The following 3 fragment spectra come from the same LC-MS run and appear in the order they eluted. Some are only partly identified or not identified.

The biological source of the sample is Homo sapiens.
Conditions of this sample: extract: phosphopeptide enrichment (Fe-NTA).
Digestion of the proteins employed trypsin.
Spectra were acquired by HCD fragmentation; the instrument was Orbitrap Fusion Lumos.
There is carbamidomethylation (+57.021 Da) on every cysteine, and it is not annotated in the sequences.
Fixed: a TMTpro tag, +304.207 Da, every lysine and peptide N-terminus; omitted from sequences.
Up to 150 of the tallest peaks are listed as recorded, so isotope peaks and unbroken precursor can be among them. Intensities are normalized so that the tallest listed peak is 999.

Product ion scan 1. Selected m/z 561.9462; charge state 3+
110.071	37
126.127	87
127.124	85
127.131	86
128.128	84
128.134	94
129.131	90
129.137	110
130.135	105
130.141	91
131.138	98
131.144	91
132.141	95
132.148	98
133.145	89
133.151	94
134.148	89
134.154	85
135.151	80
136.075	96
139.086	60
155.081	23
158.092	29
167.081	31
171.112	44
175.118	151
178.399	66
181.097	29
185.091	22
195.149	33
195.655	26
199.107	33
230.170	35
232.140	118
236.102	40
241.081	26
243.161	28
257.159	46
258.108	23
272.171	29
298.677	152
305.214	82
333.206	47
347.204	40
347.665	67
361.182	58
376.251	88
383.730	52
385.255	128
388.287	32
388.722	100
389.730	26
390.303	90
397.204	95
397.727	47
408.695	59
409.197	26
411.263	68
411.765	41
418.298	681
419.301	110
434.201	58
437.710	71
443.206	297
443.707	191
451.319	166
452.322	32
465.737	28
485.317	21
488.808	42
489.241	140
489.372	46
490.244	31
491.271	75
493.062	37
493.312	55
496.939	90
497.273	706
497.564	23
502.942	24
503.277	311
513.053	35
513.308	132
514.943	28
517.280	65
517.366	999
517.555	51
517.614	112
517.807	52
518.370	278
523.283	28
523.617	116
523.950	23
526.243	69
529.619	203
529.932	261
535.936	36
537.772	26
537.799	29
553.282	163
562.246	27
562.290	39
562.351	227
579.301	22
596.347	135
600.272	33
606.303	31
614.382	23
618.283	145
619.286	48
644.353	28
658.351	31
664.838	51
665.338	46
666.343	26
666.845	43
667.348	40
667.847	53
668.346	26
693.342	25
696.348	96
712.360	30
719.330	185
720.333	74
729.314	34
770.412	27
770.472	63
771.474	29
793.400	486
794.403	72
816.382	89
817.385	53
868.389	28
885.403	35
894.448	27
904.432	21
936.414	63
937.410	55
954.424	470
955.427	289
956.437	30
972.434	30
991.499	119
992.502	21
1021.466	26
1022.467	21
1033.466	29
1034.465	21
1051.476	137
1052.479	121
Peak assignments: 517.366 -> b(2) | 418.298 -> b(1) | 443.206 -> y(8)-H3PO4++ | 443.707 -> y(8)-H3PO4++ iso1 | 719.330 -> y(6) | 175.118 -> y(1) | 618.283 -> y(5) | 489.241 -> y(4) | 232.140 -> y(2) | 129.137 -> reporter ion | 419.301 -> b(1) iso1 | 130.135 -> reporter ion | 131.138 -> reporter ion | 132.148 -> reporter ion | 132.141 -> reporter ion | 133.151 -> reporter ion | 128.134 -> reporter ion | 130.141 -> reporter ion | 131.144 -> reporter ion | 129.131 -> reporter ion | 390.303 -> a(1) | 816.382 -> y(7) | 134.148 -> reporter ion | 133.145 -> reporter ion | 126.127 -> reporter ion | 127.131 -> reporter ion | 134.154 -> reporter ion | 127.124 -> reporter ion | 128.128 -> reporter ion | 305.214 -> intact tag | 135.151 -> reporter ion | 720.333 -> y(6) iso1 | 770.472 -> b(5)-H3PO4 | 408.695 -> y(7)++ | 361.182 -> y(3) | 817.385 -> y(7) iso1 | 619.286 -> y(5) iso1 | 489.372 -> a(2) | 885.403 -> y(8)-H3PO4 | 600.272 -> y(5)-H2O | 490.244 -> y(4) iso1 | 972.434 -> y(9)-H3PO4 | 771.474 -> b(5)-H3PO4 iso1 | 158.092 -> y(1)-NH3 | 181.097 -> y(3)++ | 409.197 -> y(7)++ iso1
Proposed peptide: IVPSS[Phospho]PTEQEGR
Confidence: 95%
Order not shown by the fragments: P3-S5

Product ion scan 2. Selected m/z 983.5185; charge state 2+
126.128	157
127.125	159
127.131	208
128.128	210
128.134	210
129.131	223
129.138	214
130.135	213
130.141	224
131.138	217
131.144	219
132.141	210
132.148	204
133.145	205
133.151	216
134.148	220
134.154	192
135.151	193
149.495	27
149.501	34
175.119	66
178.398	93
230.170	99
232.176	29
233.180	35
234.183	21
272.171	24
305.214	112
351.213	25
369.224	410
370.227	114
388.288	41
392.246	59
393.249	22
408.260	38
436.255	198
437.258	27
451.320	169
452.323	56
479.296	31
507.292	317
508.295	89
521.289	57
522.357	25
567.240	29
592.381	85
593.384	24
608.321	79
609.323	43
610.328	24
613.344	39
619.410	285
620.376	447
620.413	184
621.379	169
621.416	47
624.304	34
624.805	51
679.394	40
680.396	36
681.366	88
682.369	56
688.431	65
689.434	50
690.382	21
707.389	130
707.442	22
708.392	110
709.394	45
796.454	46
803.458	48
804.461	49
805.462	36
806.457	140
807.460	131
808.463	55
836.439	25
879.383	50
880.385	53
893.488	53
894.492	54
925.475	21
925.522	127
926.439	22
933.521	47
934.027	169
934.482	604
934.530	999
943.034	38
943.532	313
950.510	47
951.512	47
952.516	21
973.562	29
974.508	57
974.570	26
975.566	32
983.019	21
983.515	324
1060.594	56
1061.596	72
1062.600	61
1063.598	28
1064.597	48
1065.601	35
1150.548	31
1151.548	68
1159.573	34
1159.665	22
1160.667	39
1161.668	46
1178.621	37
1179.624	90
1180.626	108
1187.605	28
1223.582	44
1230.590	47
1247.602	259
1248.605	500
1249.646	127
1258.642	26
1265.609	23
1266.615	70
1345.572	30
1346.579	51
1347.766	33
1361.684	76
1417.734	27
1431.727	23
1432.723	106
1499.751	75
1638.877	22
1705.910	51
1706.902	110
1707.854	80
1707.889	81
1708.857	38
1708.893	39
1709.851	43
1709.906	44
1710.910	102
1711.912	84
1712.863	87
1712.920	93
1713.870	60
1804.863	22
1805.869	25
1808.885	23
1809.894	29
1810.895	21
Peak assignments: 934.530 -> parent-H3PO4++ iso2 | 619.410 -> y(3) | 130.141 -> reporter ion | 129.131 -> reporter ion | 134.148 -> reporter ion | 131.144 -> reporter ion | 131.138 -> reporter ion | 133.151 -> reporter ion | 129.138 -> reporter ion | 130.135 -> reporter ion | 128.134 -> reporter ion | 132.141 -> reporter ion | 128.128 -> reporter ion | 127.131 -> reporter ion | 133.145 -> reporter ion | 132.148 -> reporter ion | 135.151 -> reporter ion | 134.154 -> reporter ion | 620.413 -> y(3) iso1 | 934.027 -> parent-H3PO4++ iso1 | 451.320 -> y(1) | 127.125 -> reporter ion | 126.128 -> reporter ion | 806.457 -> b(5) | 807.460 -> b(5) iso1 | 707.389 -> b(4) | 305.214 -> intact tag | 708.392 -> b(4) iso1 | 1180.626 -> b(9) iso2 | 1179.624 -> b(9) iso1 | 608.321 -> b(3) | 1061.596 -> y(8)-H3PO4 iso1 | 688.431 -> y(4)-H3PO4 | 1062.600 -> y(8)-H3PO4 iso2 | 392.246 -> b(1) | 521.289 -> b(2) | 452.323 -> y(1) iso1 | 1060.594 -> y(8)-H3PO4 | 808.463 -> b(5) iso2 | 894.492 -> b(6) iso1 | 893.488 -> b(6) | 689.434 -> y(4)-H3PO4 iso1 | 804.461 -> y(5)-H3PO4 iso1 | 803.458 -> y(5)-H3PO4 | 951.512 -> b(7) iso1 | 933.521 -> parent-H3PO4++ | 621.416 -> y(3) iso2 | 950.510 -> b(7) | 1161.668 -> y(9)-H3PO4 iso2 | 709.394 -> b(4) iso2 | 609.323 -> b(3) iso1 | 679.394 -> a(4) | 1160.667 -> y(9)-H3PO4 iso1 | 1178.621 -> b(9) | 680.396 -> a(4) iso1 | 805.462 -> y(5)-H3PO4 iso2 | 975.566 -> y(7)-H3PO4 iso2 | 973.562 -> y(7)-H3PO4 | 1063.598 -> y(8)-H3PO4 iso3 | 974.570 -> y(7)-H3PO4 iso1 | 522.357 -> y(2) | 610.328 -> b(3) iso2 | 393.249 -> b(1) iso1 | 1159.665 -> y(9)-H3PO4 | 952.516 -> b(7) iso2
Proposed peptide: SESVVSGLDS[Phospho]PAK picked at isotope +2
Confidence: 90%
Order not shown by the fragments: L8-D9

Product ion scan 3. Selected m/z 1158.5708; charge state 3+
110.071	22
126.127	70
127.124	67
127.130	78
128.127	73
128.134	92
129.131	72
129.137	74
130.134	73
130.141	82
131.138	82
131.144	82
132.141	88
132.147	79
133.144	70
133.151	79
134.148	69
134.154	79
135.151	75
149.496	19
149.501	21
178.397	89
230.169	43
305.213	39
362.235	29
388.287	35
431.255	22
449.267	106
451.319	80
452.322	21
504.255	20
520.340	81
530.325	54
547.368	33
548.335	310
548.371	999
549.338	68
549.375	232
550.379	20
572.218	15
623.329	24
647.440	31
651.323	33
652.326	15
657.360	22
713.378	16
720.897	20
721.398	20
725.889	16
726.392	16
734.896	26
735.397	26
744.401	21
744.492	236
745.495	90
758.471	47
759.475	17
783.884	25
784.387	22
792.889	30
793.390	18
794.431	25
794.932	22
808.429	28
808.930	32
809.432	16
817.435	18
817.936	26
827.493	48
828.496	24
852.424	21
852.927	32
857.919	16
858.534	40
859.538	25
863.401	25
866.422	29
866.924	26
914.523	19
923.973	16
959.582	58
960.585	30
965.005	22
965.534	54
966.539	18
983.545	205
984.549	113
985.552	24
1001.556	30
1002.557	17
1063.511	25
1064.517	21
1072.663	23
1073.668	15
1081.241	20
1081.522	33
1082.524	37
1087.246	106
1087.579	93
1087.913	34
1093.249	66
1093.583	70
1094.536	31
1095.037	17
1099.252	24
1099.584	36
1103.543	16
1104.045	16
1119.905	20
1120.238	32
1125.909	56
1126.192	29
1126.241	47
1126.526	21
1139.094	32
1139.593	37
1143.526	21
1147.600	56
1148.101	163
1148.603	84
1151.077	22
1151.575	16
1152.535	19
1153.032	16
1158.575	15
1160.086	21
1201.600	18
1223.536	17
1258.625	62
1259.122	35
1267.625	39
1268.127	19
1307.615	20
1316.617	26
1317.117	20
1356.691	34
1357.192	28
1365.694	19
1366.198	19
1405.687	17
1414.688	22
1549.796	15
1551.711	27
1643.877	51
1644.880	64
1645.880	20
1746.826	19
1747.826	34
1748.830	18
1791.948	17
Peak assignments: 548.371 -> y(2) | 548.335 -> b(3) | 744.492 -> y(4) | 549.375 -> y(2) iso1 | 1148.101 -> y(18)++ iso1 | 449.267 -> b(2) | 128.134 -> reporter ion | 745.495 -> y(4) iso1 | 132.141 -> reporter ion | 1148.603 -> y(18)++ iso2 | 130.141 -> reporter ion | 131.144 -> reporter ion | 131.138 -> reporter ion | 520.340 -> a(3) | 451.319 -> y(1) | 134.154 -> reporter ion | 133.151 -> reporter ion | 132.147 -> reporter ion | 127.130 -> reporter ion | 135.151 -> reporter ion | 129.137 -> reporter ion | 130.134 -> reporter ion | 128.127 -> reporter ion | 129.131 -> reporter ion | 133.144 -> reporter ion | 126.127 -> reporter ion | 134.148 -> reporter ion | 549.338 -> b(3) iso1 | 127.124 -> reporter ion | 1644.880 -> y(12) iso1 | 959.582 -> y(6) | 1147.600 -> y(18)++ | 530.325 -> b(3)-H2O | 1643.877 -> y(12) | 827.493 -> b(6)-H3PO4 | 758.471 -> b(5) | 858.534 -> y(5) | 305.213 -> intact tag | 1082.524 -> b(8)-H3PO4 iso1 | 1139.593 -> y(18)-NH3++ iso1 | 651.323 -> internal PPATHF | 1081.522 -> b(8)-H3PO4 | 1139.094 -> y(18)-NH3++ | 647.440 -> y(3) | 960.585 -> y(6) iso1 | 792.889 -> b(13)-H3PO4++ | 866.422 -> b(14)-H3PO4++ | 362.235 -> b(1) | 866.924 -> b(14)-H3PO4++ iso1 | 859.538 -> y(5) iso1 | 828.496 -> b(6)-H3PO4 iso1 | 1072.663 -> y(7) | 431.255 -> b(2)-H2O | 110.071 -> imm. H | 452.322 -> y(1) iso1 | 550.379 -> y(2) iso2 | 1645.880 -> y(12) iso2 | 504.255 -> internal PPATH | 914.523 -> b(7)-H3PO4 | 793.390 -> b(13)-H3PO4++ iso1 | 759.475 -> b(5) iso1 | 1073.668 -> y(7) iso1 | 652.326 -> internal PPATHF iso1 | 572.218 -> internal PDETE
Proposed peptide: GSVPLS[Phospho]SS[Phospho]PPATHFPDETEITNPVPK picked at isotope +1
Confidence: 60%
Runners-up: GSVPLSS[Phospho]S[Phospho]PPATHFPDETEITNPVPK picked at isotope +1 25%; GSVPLS[Phospho]SSPPAT[Phospho]HFPDETEITNPVPK picked at isotope +1 5%